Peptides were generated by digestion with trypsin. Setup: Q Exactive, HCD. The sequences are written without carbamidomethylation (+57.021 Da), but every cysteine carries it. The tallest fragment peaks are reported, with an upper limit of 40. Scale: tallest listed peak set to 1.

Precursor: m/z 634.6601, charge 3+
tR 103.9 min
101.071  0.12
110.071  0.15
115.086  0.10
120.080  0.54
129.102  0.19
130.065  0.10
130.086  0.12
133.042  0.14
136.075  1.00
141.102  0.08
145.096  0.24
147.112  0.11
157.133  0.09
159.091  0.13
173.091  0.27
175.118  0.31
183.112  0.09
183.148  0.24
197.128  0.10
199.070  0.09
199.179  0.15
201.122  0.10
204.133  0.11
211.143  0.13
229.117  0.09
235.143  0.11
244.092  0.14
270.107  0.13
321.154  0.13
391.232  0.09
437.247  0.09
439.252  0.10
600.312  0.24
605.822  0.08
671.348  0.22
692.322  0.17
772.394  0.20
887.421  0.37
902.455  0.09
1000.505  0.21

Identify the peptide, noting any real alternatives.
1) TALDAGYPLIDTAYVYR (99%)

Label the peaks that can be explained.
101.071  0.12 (?)
110.071  0.15 (?)
115.086  0.10 (?)
120.080  0.54 (?)
129.102  0.19 (?)
130.065  0.10 (?)
130.086  0.12 (?)
133.042  0.14 (?)
136.075  1.00 (imm Y)
141.102  0.08 (?)
145.096  0.24 (a2)
147.112  0.11 (?)
157.133  0.09 (?)
159.091  0.13 (?)
173.091  0.27 (b2)
175.118  0.31 (y1)
183.112  0.09 (?)
183.148  0.24 (PL-CO internal)
197.128  0.10 (?)
199.070  0.09 (?)
199.179  0.15 (?)
201.122  0.10 (LD-CO internal)
204.133  0.11 (?)
211.143  0.13 (PL internal)
229.117  0.09 (LD internal)
235.143  0.11 (?)
244.092  0.14 (DAG internal)
270.107  0.13 (?)
321.154  0.13 (y2-NH3)
391.232  0.09 (?)
437.247  0.09 (y3)
439.252  0.10 (PLID internal)
600.312  0.24 (y4)
605.822  0.08 (y10++)
671.348  0.22 (y5)
692.322  0.17 (b7)
772.394  0.20 (y6)
887.421  0.37 (y7)
902.455  0.09 (b9)
1000.505  0.21 (y8)